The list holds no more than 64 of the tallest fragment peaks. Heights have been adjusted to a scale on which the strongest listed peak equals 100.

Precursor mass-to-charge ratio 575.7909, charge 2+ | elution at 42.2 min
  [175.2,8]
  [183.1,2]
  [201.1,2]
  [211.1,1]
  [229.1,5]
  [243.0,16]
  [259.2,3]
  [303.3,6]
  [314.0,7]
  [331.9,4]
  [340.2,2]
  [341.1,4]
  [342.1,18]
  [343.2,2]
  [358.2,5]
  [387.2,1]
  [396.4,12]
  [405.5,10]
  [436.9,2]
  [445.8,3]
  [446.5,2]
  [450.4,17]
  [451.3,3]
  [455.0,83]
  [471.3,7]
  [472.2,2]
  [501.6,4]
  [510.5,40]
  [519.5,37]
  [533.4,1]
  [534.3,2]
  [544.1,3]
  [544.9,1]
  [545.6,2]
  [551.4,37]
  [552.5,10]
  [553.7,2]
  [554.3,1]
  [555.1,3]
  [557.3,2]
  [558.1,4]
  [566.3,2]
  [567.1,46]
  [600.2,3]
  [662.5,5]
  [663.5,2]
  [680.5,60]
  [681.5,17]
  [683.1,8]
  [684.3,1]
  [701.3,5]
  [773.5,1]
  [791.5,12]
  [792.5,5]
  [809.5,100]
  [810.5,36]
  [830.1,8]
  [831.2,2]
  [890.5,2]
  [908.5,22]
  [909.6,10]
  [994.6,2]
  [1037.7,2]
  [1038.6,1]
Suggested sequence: [+42.0106]-AEVEETFKR
Probability correct: 99%
Mods: acetylation on the N-terminus | Molecular formula: C50H79N13O18 | Matched intensity: 86% | Cleavages seen: 8 of 8 | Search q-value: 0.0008 | Residues the ladder does not order: none
Assignments: 175.2 is y1, 243.0 is b2, 303.3 is y2, 342.1 is b3, 396.4 is y6-H2O++, 405.5 is y6++, 445.8 is y7-H2O++, 450.4 is y3, 451.3 is y3 isotope, 455.0 is y7++, 471.3 is b4, 472.2 is b4 isotope, 510.5 is y8-H2O++, 519.5 is y8++, 551.4 is y4, 552.5 is y4 isotope, 567.1 is parent-H2O++, 600.2 is b5, 662.5 is y5-H2O, 680.5 is y5, 681.5 is y5 isotope, 701.3 is b6, 791.5 is y6-H2O, 809.5 is y6, 810.5 is y6 isotope, 908.5 is y7, 909.6 is y7 isotope, 1037.7 is y8, 1038.6 is y8 isotope

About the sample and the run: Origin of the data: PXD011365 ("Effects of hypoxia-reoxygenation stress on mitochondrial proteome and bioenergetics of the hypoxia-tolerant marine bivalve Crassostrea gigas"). organism=Magallana gigas. Recorded for this sample: material: gill mitochondria. The digesting enzyme was trypsin. Fragmentation by CID. Fragment masses are of low resolution, good to about 0.5 m/z.